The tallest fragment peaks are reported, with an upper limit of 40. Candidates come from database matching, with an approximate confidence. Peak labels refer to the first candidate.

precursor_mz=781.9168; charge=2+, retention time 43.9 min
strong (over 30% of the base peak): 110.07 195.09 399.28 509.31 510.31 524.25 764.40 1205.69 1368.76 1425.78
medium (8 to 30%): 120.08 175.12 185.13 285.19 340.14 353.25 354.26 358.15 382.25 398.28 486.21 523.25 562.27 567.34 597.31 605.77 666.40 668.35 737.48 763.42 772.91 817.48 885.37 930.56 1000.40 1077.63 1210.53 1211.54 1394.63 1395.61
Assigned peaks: 195.09 -> b_2; 1425.78 -> y_13; 110.07 -> immonium H; 1205.69 -> y_11; 1368.76 -> y_12; 175.12 -> y_1; 772.91 -> p-H2O^2; 358.15 -> b_3; 930.56 -> y_8; 1077.63 -> y_9; 817.48 -> y_7; 340.14 -> b_3-H2O; 486.21 -> b_5; 120.08 -> immonium F
Likeliest peptide: HGYGAFLTLSILDR (confidence 99%)
Theoretical neutral mass: 1561.8253 Da; Error: -4.0 ppm; Intensity explained: 39%; Protein match: Proteasome subunit beta type-2 (PSMB2, P49721); Location: 132-145; Observed mass: 1561.819 Da

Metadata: The sample was taken from Homo sapiens. Sample details: run type: fraction series; strain: Hep3B; material: cells; health: hepatocellular carcinoma; method: Q Exactive, data-dependent LC-MS/MS; fraction: fraction 18. Fragmentation by HCD.